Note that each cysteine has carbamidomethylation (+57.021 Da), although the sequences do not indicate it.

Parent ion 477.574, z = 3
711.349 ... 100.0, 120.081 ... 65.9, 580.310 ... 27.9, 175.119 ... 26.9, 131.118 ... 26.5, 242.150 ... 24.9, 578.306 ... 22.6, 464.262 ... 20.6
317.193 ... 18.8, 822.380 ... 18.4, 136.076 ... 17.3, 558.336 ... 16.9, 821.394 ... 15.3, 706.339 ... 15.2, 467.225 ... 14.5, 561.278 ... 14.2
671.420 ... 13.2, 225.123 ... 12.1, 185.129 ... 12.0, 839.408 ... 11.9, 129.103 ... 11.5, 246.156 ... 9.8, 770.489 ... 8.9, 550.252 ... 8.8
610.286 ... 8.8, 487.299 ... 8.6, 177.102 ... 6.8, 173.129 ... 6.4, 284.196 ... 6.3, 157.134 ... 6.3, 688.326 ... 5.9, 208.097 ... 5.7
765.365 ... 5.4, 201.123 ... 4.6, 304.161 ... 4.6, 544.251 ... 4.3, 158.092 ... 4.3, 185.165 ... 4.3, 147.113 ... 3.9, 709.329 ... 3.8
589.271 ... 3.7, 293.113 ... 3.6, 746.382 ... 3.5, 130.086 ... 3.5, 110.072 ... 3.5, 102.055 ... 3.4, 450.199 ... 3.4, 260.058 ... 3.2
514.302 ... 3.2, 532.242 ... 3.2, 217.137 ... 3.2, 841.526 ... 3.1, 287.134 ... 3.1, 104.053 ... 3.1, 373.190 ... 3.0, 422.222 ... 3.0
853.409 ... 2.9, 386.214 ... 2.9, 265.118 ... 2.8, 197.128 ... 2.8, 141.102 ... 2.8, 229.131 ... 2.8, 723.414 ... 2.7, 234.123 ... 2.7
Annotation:
* 175.119 = y1
* 246.156 = y2
* 317.193 = y3
* 464.262 = y4
* 578.306 = y5
* 550.252 = b4
* 706.339 = b6
* 853.409 = b7
* 158.092 = y1-NH3
* 229.131 = y2-NH3
* 561.278 = y5-NH3
* 765.365 = y7-NH3
* 532.242 = b4-H2O
* 688.326 = b6-H2O
* 102.055 = Imm-E
* 120.081 = Imm-F
* 136.076 = Imm-Y
Hits:
#1 KYEEVGFNFAAR [very high]
PTMs: none
Elemental formula: C66H95N17O19
Calculated mass: 1429.6990 Da
Cleavages seen: 7 of 11
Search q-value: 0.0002
Source protein: Dolichol-phosphate mannosyltransferase subunit 1 (Tb10.70.2610, Q38BE0)
Residues: 199-210
Species: Trypanosoma brucei
Precursor neutral mass: 1429.700 Da
Residues whose order the peaks leave open: K1-E4, V5-G6

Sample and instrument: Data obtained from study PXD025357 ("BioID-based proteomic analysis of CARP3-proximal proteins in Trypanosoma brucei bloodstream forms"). The sample was taken from Trypanosoma brucei. The sample: material: cells; time: bloodstream form. The digesting enzyme was trypsin. MS instrument: Q Exactive. Processing: isotope clusters collapsed and converted to charge 1; other peaks left as measured.